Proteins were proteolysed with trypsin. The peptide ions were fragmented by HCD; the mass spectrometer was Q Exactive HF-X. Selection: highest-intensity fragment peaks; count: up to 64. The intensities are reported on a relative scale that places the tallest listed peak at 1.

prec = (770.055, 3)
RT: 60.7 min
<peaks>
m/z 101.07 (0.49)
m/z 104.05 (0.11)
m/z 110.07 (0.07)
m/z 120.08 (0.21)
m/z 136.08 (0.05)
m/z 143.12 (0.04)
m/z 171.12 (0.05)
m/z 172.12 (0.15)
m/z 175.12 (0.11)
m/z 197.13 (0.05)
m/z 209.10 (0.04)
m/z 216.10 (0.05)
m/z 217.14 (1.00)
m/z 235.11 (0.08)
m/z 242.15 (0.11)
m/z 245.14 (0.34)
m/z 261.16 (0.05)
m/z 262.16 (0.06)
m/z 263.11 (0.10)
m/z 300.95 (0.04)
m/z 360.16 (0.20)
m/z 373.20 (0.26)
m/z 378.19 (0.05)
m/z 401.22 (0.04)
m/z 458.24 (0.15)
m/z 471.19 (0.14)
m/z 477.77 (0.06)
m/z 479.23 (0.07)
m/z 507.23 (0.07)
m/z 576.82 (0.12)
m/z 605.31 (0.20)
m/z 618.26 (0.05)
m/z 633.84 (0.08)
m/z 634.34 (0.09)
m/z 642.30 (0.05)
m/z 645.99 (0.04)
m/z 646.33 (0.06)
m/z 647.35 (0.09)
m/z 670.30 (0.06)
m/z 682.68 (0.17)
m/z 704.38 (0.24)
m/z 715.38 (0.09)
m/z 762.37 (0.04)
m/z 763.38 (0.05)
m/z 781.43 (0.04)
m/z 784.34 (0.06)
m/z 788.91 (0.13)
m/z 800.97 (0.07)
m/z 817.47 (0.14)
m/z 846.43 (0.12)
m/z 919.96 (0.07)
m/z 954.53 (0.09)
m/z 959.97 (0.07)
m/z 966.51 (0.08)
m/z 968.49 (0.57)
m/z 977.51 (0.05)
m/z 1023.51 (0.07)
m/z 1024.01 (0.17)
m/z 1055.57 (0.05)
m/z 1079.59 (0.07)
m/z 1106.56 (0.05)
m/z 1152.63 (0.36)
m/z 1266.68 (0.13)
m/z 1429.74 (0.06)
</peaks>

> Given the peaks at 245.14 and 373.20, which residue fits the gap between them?
The separation is 128.06, consistent with glutamine (Q) at residue mass 128.06.

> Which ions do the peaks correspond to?
175.12 (y1), 401.22 (y3), 458.24 (y4), 605.31 (y5), 704.38 (y6), 817.47 (y7), 954.53 (y8), 477.77 (y8^2), 1055.57 (y9), 1152.63 (y10), 576.82 (y10^2), 1266.68 (y11), 633.84 (y11^2), 1429.74 (y12), 715.38 (y12^2), 788.91 (y13^2), 846.43 (y14^2), 919.96 (y15^2), 968.49 (y16^2), 645.99 (y16^3), 245.14 (b2), 373.20 (b3), 959.97 (y16-NH3^2), 1023.51 (y17-H2O^2), 1024.01 (y17-NH3^2), 217.14 (a2), 235.11 (FD-CO internal), 242.15 (IQ internal), 263.11 (FD internal), 360.16 (PFD internal), 507.23 (PFDF internal), 670.30 (PFDFY internal), 784.34 (PFDFYN internal), 101.07 (imm Q), 104.05 (imm M), 110.07 (imm H), 120.08 (imm F), 136.08 (imm Y), 634.34 (y11^2+i), 646.33 (y16^3+i)

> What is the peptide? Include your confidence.
MIQPFDFYNPTHIVFGPER
Reliability: firm, 99%
Alternatives: -